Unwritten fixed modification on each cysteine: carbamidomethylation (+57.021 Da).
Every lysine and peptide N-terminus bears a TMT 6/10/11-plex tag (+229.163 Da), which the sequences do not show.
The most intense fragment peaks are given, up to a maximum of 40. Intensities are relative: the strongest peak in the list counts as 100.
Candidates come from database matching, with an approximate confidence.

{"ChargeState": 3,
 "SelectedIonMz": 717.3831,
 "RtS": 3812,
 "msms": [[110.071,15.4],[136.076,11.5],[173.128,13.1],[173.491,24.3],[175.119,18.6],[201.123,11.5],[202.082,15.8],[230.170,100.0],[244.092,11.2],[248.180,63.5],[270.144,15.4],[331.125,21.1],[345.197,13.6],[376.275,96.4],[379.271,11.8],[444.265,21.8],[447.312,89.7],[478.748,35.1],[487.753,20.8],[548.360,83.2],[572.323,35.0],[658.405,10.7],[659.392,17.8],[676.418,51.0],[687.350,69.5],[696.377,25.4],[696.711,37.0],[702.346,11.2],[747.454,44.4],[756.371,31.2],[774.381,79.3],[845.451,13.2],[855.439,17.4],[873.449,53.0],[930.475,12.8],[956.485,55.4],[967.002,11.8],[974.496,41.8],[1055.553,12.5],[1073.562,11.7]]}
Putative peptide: DVQDSVTVSNEAQTAK (confidence 99%)
Modified residues: only the fixed ones
Elemental formula: C84[13C]8H154N22[15N]2O34
Mass error: +0.3 ppm
Bonds covered: 13 of 15
Neutral mass: 2149.127 Da
Order taken from the database: S9-E11
Interpreted peaks: int VT-CO at 173.13; int VT at 201.12; int SN at 202.08; intact tag at 230.17; int QD at 244.09; int QDS at 331.13; b1 at 345.20; y1 at 376.28; b2 at 444.27; y2 at 447.31; y3 at 548.36; b3 at 572.32; y4-H2O at 658.41; y4-NH3 at 659.39; y4 at 676.42; b4 at 687.35; y5 at 747.45; b5-H2O at 756.37; b5 at 774.38; a6 at 845.45; b6-H2O at 855.44; b6 at 873.45; b7-H2O at 956.49; b7 at 974.50; b8-H2O at 1055.55; b8 at 1073.56

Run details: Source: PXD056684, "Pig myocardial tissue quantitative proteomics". Organism(s): Sus scrofa domesticus. Conditions of this sample: strain: Large White; material: myocardial tissue. The protein sample was treated with trypsin for digestion. Instrument: Orbitrap Fusion, HCD.